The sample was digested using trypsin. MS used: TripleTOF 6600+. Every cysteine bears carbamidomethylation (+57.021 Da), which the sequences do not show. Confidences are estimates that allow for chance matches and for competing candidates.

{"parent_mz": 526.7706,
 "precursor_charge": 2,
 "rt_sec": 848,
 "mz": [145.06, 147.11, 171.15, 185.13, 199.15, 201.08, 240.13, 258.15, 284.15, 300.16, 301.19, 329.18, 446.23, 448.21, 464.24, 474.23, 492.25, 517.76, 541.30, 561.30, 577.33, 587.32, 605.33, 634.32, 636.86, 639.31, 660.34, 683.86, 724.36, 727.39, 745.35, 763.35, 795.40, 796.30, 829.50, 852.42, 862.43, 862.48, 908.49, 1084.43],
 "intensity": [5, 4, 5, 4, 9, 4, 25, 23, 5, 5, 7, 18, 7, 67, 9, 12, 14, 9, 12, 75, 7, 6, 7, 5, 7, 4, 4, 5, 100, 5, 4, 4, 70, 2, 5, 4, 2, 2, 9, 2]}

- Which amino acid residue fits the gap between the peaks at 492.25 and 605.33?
  The residue mass of leucine or isoleucine (L/I) is 113.08, which matches the gap of 113.08.

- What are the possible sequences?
  GSLAYIGSER
Confidence: very high
Other candidates: none

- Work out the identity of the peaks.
  145.06 is b2, 240.13 is b3-H2O, 258.15 is b3, 301.19 is a4, 329.18 is b4, 446.23 is y8-NH3^2+, 448.21 is y4, 474.23 is b5-H2O, 492.25 is b5, 517.76 is prec-H2O^2+, 561.30 is y5, 587.32 is b6-H2O, 605.33 is b6, 724.36 is y6, 795.40 is y7, 908.49 is y8

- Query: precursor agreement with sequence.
  We calculate m/z 526.7722, so the error is -3.0 ppm.

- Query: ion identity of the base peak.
  The peak at m/z 724.36 is the ion y6, which here means the last 6 residues (YIGSER), charge 1+.

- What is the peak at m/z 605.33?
  Ion: b6. m/z: 605.33. Corresponds to the first 6 residues (GSLAYI), charge 1+.